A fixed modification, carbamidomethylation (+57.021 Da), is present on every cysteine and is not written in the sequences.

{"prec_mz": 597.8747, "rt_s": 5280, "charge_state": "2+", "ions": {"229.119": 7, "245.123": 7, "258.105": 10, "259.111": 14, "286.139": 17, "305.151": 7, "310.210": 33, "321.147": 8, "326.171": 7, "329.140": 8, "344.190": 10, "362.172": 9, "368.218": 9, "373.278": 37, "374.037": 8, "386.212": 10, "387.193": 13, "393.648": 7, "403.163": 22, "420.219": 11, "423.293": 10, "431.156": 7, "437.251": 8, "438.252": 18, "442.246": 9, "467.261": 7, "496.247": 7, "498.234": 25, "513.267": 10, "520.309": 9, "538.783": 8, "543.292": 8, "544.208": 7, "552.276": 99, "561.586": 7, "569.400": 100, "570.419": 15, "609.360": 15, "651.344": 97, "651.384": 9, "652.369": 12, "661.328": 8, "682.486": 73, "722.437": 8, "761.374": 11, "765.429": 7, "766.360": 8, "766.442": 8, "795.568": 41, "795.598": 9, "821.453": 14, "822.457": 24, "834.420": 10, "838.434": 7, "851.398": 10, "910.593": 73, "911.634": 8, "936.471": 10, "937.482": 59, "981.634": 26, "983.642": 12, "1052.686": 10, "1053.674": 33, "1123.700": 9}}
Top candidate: AAAADILPVLLK, confident
Modified residues: none | Chemical formula: C56H99N13O15 | Calculated monoisotopic mass: 1193.7384 Da | Source protein: Importin subunit beta-1 (kap95, O13864) | Taxon: Schizosaccharomyces pombe | Residues whose order the peaks leave open: P8-V9, L10-K12
Assignments: 569.400 (y5); 682.486 (y6); 910.593 (y8); 795.568 (y7); 373.278 (y3); 310.210 (int(LPV)); 981.634 (y9); 822.457 (b9); 1052.686 (y10); 513.267 (b6); 423.293 (int(ILPV)); 1123.700 (y11)

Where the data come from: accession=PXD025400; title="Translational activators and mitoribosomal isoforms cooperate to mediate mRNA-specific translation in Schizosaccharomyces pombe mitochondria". Sample: Schizosaccharomyces pombe 927. Anti-cMyc immunoprecipitation from mitochondria (Mg2+), short SDS-PAGE migration, Coomassie staining, in-gel trypsin digestion; nanoElute C18 Aurora column 100 min gradient, timsTOF Pro PASEF DDA, m/z 100-1700. Protease for the digest: trypsin. The experiment used timsTOF Pro as its mass spectrometer.